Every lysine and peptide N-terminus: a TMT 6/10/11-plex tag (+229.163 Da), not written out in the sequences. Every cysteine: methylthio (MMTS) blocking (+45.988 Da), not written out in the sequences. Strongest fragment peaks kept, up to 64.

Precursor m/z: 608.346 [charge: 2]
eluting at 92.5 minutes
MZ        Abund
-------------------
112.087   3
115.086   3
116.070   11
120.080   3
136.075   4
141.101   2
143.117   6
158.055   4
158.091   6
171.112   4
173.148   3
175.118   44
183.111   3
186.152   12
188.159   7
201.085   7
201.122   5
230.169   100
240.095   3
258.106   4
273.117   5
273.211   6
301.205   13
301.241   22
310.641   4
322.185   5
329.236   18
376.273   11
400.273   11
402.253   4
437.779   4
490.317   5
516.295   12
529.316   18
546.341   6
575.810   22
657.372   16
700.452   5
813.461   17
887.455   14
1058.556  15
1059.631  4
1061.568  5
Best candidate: VAEQVGIDR
Match probability: 99%
Next best: none in contention
Modifications: only the fixed ones | Intensity explained: 57% | Order not shown by the fragments: V5-G6, I7-D8
Ions assigned: cleaved tag = 230.169, y1 = 175.118, a1 = 301.241, b3 = 529.316, b1 = 329.236, b6 = 813.461, b4 = 657.372, y8 = 887.455, b2 = 400.273, y1-NH3 = 158.091, y2-NH3 = 273.117, R-NH3 immonium = 112.087

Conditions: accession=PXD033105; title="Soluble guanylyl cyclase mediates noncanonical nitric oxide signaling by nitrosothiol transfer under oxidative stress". Organisms in this study: Mus musculus and Rattus norvegicus. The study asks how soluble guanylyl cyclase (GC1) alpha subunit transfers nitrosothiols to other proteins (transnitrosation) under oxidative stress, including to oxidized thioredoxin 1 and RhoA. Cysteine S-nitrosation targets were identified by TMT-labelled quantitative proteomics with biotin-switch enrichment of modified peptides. enzyme=trypsin. The experiment used Q Exactive HF as its mass spectrometer.